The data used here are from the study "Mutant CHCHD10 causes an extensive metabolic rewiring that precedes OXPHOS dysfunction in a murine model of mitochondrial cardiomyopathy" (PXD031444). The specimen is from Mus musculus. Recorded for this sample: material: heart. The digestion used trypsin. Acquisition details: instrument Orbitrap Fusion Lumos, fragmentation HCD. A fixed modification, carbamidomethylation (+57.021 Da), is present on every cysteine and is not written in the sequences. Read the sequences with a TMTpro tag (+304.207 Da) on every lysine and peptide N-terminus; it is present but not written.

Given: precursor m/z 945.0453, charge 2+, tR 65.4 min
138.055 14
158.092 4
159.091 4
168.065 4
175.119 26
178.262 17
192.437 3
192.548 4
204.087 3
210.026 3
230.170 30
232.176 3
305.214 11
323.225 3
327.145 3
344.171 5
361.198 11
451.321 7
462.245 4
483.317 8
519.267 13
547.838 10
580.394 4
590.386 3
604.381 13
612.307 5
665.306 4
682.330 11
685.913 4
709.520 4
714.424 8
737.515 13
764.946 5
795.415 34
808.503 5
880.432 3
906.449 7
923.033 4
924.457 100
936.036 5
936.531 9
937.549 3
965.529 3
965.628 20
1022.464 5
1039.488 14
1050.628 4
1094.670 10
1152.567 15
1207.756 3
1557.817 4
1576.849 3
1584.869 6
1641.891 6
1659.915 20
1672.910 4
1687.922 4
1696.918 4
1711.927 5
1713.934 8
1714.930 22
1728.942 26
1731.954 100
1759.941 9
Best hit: KLDELYGTWR
ID confidence: 0.99
Mods: only the fixed ones
Molecular formula: C75[13C]14H139N17[15N]4O23
Monoisotopic mass: 1888.0704 Da
Intensity explained: 50%
Backbone bonds with an ion: 9 of 9
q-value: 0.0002
Species: Mus musculus
Precursor neutral mass: 1888.076 Da
Order not fixed by the main ion series: none
Labelled peaks:
138.055 14 n/a
158.092 4 y1-NH3
159.091 4 imm W
168.065 4 n/a
175.119 26 y1
178.262 17 n/a
192.437 3 n/a
192.548 4 n/a
204.087 3 n/a
210.026 3 n/a
230.170 30 n/a
232.176 3 n/a
305.214 11 intact tag
323.225 3 n/a
327.145 3 n/a
344.171 5 y2-NH3
361.198 11 y2
451.321 7 n/a
462.245 4 y3
483.317 8 n/a
519.267 13 y4
547.838 10 n/a
580.394 4 n/a
590.386 3 n/a
604.381 13 b5++
612.307 5 n/a
665.306 4 y5-NH3
682.330 11 y5
685.913 4 b6++
709.520 4 a1
714.424 8 b7++
737.515 13 b1
764.946 5 b8++
795.415 34 y6
808.503 5 n/a
880.432 3 n/a
906.449 7 y7-H2O
923.033 4 n/a
924.457 100 y7
936.036 5 parent-H2O++
936.531 9 parent-NH3++
937.549 3 n/a
965.529 3 n/a
965.628 20 b3
1022.464 5 y8-NH3
1039.488 14 y8
1050.628 4 n/a
1094.670 10 b4
1152.567 15 y9
1207.756 3 b5
1557.817 4 n/a
1576.849 3 n/a
1584.869 6 n/a
1641.891 6 n/a
1659.915 20 n/a
1672.910 4 n/a
1687.922 4 n/a
1696.918 4 n/a
1711.927 5 n/a
1713.934 8 n/a
1714.930 22 n/a
1728.942 26 n/a
1731.954 100 n/a
1759.941 9 n/a